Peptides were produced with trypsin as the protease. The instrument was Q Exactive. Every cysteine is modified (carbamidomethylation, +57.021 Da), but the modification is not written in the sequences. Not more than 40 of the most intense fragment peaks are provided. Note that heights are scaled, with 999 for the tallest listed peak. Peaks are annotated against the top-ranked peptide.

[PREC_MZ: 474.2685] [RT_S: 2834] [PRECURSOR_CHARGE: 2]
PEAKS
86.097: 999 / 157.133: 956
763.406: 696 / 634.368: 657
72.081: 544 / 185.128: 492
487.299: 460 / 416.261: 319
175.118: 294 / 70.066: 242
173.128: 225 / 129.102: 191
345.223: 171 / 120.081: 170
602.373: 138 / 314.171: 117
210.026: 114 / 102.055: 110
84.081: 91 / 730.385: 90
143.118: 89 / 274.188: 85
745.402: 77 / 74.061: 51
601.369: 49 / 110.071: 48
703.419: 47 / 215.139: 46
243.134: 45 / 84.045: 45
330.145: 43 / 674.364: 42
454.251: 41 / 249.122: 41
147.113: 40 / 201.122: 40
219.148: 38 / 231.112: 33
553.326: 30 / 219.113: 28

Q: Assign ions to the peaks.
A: 86.097 is imm L/I, 157.133 is a2, 763.406 is y7, 634.368 is y6, 72.081 is imm V, 185.128 is b2, 487.299 is y5, 416.261 is y4, 175.118 is y1, 345.223 is y3, 120.081 is imm F, 314.171 is b3, 102.055 is imm E, 274.188 is y2, 745.402 is y7-H2O, 215.139 is internal LE-CO, 243.134 is internal LE, 84.045 is imm E-H2O, 219.113 is internal FA

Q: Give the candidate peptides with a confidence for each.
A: ALEFAAAVR
Probability correct: 99%

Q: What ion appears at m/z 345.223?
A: m/z 345.223 is assigned as y3, that is, the last 3 residues (AVR), charge 1+.

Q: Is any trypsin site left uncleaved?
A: None present.

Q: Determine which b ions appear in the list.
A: b2 and b3.

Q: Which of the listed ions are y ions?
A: y1, y2, y3, y4, y5, y6 and y7.